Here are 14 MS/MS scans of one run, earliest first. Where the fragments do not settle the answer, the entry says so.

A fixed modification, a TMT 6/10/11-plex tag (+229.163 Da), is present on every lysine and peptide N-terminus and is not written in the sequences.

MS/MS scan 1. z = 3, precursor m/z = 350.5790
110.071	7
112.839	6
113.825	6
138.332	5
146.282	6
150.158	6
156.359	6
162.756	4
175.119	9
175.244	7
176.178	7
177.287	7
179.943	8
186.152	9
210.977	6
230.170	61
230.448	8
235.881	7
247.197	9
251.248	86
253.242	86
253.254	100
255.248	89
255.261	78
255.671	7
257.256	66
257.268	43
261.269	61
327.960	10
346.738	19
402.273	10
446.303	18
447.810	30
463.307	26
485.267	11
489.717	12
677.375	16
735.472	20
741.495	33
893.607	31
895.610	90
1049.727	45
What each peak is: nothing assigned
Best hit: unknown

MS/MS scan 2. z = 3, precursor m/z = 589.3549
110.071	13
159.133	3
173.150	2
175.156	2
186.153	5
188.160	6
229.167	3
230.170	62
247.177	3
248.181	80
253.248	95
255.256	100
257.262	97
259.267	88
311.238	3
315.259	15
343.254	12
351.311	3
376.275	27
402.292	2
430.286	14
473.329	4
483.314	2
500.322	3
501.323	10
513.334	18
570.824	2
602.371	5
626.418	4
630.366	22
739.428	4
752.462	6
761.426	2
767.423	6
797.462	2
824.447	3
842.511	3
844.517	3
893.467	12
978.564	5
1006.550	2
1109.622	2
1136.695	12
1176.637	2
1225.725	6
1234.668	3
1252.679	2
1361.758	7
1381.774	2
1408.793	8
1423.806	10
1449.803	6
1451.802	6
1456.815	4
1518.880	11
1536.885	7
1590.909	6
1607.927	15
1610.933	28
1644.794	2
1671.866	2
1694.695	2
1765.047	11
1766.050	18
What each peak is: 376.275 = y1 +K, 1136.695 = y9, 1423.806 = y12 +GTE, 343.254 = b1 +L, 501.323 = b3 +GT, 630.366 = b4 +E, 602.371 = y4-NH3, 483.314 = b3-H2O, 315.259 = a1, 473.329 = a3, 1766.050 = p, 230.170 = intact tag
Best hit: LGTEAFVTVSVGK, 0.30

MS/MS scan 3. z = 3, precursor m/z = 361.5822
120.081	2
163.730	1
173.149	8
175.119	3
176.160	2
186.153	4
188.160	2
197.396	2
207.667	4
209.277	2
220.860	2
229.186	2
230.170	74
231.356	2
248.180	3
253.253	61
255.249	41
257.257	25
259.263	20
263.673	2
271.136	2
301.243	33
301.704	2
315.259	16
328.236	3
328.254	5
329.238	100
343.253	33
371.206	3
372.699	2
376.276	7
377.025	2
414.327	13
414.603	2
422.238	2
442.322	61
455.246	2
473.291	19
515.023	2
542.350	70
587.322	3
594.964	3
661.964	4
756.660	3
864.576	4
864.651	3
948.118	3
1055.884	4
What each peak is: nothing assigned
Best hit: unidentified

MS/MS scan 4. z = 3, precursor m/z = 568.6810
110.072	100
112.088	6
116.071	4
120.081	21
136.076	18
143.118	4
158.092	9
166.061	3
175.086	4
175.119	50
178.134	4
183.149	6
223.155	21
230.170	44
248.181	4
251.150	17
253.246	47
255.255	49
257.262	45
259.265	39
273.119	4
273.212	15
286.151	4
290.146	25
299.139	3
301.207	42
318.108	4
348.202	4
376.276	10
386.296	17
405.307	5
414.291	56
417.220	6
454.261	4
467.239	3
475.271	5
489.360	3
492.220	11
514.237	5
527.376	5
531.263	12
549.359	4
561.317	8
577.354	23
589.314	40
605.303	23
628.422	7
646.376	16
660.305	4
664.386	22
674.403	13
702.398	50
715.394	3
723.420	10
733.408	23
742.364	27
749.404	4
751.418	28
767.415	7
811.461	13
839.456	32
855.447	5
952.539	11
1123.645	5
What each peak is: nothing assigned
Best hit: unidentified

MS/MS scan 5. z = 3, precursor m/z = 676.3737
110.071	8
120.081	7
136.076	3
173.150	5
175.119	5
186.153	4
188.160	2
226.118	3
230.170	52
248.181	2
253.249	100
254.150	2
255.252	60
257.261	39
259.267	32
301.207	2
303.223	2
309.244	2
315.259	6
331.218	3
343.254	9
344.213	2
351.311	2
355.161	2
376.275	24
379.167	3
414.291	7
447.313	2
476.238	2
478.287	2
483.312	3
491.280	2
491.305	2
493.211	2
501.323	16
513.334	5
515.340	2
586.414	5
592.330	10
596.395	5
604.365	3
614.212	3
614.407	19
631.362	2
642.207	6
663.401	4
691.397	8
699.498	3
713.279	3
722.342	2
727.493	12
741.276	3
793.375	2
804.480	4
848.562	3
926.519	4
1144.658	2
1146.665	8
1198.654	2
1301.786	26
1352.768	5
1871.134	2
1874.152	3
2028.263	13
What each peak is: 376.275 = y1 +K, 513.334 = y2 +H, 331.218 = b1 +T, 478.287 = b2 +F, 592.330 = b3 +N, 691.397 = b4 +V, 804.480 = b5 +I, 303.223 = a1, 663.401 = a4, 110.071 = imm H, 120.081 = imm F, 136.076 = imm Y, 230.170 = intact tag
Best hit: TFNVIFTPSDYHK, 0.75

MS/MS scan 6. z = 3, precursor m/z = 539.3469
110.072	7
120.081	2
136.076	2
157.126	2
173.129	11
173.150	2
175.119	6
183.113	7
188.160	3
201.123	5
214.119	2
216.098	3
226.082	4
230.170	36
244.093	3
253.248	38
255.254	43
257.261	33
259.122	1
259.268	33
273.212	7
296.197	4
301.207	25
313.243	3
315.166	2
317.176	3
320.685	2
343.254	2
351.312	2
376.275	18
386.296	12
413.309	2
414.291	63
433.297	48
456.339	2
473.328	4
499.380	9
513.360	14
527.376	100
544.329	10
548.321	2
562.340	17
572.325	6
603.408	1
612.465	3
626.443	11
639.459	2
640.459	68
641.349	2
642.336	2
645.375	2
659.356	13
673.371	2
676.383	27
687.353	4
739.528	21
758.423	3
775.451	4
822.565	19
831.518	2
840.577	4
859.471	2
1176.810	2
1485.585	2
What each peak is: 376.275 = y1 +K, 433.297 = y2 +G, 603.408 = y4 +GL, 301.207 = b1 +A, 414.291 = b2 +L, 527.376 = b3 +L, 273.212 = a1, 386.296 = a2, 499.380 = a3, 230.170 = intact tag
Best hit: ALLRGATTGLGK, 0.55

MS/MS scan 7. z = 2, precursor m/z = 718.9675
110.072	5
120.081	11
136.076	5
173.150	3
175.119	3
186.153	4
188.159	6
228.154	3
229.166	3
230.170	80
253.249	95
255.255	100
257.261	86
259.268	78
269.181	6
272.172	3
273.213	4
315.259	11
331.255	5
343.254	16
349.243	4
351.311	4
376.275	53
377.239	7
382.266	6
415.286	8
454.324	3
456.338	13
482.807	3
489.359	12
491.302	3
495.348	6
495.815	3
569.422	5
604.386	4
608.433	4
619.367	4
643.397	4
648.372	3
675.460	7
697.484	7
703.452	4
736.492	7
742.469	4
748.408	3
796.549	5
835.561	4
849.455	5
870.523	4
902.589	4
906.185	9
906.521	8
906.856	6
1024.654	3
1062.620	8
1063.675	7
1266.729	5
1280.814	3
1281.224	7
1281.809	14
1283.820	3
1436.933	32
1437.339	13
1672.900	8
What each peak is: nothing assigned
Best hit: no peptide assigned

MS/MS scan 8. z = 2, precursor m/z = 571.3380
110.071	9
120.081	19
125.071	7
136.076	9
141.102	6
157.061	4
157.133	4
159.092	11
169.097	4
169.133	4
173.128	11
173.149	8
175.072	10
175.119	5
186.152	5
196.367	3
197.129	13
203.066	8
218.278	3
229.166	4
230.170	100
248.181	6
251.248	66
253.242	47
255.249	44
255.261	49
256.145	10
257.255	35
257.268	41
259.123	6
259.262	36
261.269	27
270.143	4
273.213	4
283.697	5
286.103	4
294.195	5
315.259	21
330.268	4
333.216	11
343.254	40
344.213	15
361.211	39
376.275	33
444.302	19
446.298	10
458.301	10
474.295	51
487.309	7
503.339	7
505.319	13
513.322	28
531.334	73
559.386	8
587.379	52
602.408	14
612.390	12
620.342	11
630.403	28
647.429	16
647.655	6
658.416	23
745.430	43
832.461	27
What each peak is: nothing assigned
Best hit: unassigned

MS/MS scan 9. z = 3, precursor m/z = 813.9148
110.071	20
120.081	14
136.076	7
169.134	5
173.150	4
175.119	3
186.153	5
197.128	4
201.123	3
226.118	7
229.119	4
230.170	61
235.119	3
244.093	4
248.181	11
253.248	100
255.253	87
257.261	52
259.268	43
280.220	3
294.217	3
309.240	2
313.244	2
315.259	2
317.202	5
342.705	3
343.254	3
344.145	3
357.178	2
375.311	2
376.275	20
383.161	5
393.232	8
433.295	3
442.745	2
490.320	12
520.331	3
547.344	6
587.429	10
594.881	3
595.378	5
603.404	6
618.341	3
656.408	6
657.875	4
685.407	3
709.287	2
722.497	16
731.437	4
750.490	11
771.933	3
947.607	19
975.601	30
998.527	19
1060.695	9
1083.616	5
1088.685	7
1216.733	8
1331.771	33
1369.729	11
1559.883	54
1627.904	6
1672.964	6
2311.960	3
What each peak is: nothing assigned
Best hit: not identified

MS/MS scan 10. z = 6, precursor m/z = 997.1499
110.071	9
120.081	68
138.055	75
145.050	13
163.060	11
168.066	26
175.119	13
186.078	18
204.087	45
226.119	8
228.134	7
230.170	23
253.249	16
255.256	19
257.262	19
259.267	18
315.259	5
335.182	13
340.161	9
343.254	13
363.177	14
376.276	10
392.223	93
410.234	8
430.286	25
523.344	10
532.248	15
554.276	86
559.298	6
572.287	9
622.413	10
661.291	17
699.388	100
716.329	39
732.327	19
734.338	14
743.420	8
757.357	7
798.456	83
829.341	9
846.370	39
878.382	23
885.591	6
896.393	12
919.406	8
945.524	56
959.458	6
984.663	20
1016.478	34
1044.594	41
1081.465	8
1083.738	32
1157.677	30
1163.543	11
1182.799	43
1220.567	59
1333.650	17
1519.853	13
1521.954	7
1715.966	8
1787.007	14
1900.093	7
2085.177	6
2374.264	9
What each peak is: nothing assigned
Best hit: no confident match

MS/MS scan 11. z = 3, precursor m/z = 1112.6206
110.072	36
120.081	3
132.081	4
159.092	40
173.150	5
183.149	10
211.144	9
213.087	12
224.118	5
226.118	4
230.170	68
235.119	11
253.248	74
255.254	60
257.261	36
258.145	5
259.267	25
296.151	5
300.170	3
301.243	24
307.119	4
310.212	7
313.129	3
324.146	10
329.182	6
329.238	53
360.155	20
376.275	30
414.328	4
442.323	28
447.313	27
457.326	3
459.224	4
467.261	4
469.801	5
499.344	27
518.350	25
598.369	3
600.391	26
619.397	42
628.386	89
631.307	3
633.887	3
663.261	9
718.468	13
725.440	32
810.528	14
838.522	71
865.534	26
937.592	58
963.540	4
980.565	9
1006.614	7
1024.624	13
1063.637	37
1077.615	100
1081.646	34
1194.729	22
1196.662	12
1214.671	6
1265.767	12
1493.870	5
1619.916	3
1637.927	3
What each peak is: nothing assigned
Best hit: unidentified
Some peaks fit a peptide that may have been co-isolated: VIGEPIVSGLALDGSWLWHPDFVTAAK [z=3] - 376.275 = y1, 442.323 = b2, 447.313 = y2, 499.344 = b3, 518.350 = y3, 619.397 = y4, 628.386 = b4, 718.468 = y5, 725.440 = b5, 838.522 = b6, 865.534 = y6, 937.592 = b7, 980.565 = y7, 1024.624 = b8, 1077.615 = y8, 1081.646 = b9, 1194.729 = b10, 1214.671 = y9, 1265.767 = b11, 1493.870 = b13, 1637.927 = b15

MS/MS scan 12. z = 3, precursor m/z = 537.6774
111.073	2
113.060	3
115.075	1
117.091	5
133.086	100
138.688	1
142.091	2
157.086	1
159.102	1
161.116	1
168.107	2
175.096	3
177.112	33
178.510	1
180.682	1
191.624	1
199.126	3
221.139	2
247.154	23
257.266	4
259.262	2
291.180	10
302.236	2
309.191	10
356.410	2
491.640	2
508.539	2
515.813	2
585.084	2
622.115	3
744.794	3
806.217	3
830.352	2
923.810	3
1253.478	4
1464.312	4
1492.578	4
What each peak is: nothing assigned
Best hit: no peptide assigned

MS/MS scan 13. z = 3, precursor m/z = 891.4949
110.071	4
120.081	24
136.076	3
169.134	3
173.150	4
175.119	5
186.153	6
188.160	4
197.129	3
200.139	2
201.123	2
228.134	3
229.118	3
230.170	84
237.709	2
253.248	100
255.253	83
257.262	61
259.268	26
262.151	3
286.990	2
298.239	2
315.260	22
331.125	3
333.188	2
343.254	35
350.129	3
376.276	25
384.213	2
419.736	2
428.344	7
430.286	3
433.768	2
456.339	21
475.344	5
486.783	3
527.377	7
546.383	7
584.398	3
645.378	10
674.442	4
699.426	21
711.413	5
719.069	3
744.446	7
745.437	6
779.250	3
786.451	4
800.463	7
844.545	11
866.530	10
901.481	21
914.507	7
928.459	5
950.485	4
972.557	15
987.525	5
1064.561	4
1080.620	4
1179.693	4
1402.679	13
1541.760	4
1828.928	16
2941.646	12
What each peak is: nothing assigned
Best hit: not identified

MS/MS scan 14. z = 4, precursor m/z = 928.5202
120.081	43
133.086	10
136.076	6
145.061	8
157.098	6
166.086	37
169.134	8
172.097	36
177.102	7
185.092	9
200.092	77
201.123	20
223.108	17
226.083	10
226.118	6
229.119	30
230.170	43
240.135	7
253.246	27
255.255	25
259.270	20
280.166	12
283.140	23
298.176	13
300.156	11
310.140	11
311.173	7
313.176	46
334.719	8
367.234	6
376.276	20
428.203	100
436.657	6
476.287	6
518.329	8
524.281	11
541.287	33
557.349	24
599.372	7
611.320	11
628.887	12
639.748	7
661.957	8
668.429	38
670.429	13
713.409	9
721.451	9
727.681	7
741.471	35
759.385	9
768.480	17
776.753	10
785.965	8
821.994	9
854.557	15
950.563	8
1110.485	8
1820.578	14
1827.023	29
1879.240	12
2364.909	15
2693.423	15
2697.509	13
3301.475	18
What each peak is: nothing assigned
Best hit: unidentified

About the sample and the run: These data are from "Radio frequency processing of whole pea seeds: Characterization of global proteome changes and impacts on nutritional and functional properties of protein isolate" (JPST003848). Sample source (organism): Lathyrus oleraceus subsp. oleraceus. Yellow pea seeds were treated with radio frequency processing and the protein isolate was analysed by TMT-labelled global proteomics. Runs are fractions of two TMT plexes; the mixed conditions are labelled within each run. Conditions of this sample: material: seed protein isolate. The digestion used trypsin. The instrument was Q Exactive.